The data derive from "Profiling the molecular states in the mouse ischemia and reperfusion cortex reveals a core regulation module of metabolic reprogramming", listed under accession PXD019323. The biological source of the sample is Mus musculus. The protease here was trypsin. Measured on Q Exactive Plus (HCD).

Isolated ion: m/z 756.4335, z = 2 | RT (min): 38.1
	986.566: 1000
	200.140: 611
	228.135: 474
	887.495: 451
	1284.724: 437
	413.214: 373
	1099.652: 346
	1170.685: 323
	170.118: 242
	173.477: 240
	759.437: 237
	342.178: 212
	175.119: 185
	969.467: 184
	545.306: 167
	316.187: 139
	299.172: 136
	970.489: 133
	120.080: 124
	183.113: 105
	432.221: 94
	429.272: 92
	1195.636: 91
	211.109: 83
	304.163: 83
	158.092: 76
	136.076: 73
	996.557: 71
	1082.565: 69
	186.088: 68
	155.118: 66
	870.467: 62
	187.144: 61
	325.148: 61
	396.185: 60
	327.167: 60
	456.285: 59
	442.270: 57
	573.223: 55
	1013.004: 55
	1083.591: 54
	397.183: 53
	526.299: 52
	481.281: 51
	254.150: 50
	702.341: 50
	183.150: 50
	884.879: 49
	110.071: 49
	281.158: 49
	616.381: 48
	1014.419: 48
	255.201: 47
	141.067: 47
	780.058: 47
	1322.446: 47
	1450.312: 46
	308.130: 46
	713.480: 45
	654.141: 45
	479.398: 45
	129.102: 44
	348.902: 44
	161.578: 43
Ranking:
1. NLNAIVQK(+86.04)LQER - 0.90
Modifications: hydroxyisobutyrylation on K8 | Molecular formula: C65H114N20O21 | Bond coverage: 10 of 11 | Protein match: Coronin-1A (Coro1a, O89053) | Residues: 439-450 | Precursor neutral mass: 1510.852 Da | Stretches of unproven order: N1-L2
Assigned peaks: 175.119 y1; 304.163 y2; 432.221 y3; 545.306 y4; 759.437 y5; 887.495 y6; 986.566 y7; 1099.652 y8; 1170.685 y9; 1284.724 y10; 228.135 b2; 342.178 b3; 413.214 b4; 526.299 b5; 158.092 y1-NH3; 870.467 y6-NH3; 211.109 b2-NH3; 325.148 b3-NH3; 396.185 b4-NH3; 200.140 a2; 186.088 internal NA; 299.172 internal LNA; 442.270 internal VQK(+86.04); 456.285 internal QK(+86.04)L